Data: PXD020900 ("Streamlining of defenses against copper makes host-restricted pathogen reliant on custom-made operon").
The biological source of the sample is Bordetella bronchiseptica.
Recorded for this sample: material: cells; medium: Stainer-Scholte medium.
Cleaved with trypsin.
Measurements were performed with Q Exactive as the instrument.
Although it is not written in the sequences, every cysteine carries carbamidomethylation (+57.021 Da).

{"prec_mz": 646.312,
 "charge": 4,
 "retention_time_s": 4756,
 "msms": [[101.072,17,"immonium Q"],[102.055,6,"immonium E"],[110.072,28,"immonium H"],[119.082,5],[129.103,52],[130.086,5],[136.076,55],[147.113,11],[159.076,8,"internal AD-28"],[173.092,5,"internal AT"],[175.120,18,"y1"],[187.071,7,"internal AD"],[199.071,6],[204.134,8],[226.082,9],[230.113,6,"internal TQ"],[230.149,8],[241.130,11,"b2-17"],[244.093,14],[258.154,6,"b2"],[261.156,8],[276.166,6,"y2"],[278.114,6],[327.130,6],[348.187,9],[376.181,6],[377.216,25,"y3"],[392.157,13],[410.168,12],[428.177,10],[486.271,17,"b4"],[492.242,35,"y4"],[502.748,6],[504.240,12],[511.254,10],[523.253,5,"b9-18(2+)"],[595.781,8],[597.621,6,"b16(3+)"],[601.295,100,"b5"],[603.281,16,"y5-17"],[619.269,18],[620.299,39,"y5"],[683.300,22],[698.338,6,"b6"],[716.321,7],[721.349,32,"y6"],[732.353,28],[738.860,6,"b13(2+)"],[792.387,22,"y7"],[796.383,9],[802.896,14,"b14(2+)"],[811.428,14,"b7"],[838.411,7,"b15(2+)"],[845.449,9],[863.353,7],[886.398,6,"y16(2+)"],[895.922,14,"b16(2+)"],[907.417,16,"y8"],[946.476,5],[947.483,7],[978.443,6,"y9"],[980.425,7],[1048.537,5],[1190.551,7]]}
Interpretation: TRIDDPLHDREAGQADATQDTTR (0.99)
Share of listed intensity explained: 55%
Cleavages seen: 15 of 22
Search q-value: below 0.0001
Protein: Phospho-2-dehydro-3-deoxyheptonate aldolase (L490_2226, A0ABR4RFE9)
Residues: 2-24
Protein's organism: Bordetella bronchiseptica
Precursor neutral mass: 2581.219 Da
Stretches of unproven order: T1-R2, I3-D4, H8-G13
Likely interfering peptide: ENTTIIDGAGDGK, charge 2, m/z 645.81; its peaks: y1 147.11, y2 204.13, b2 244.09, y4 376.18, y6 504.24, y7 619.27, y8 732.35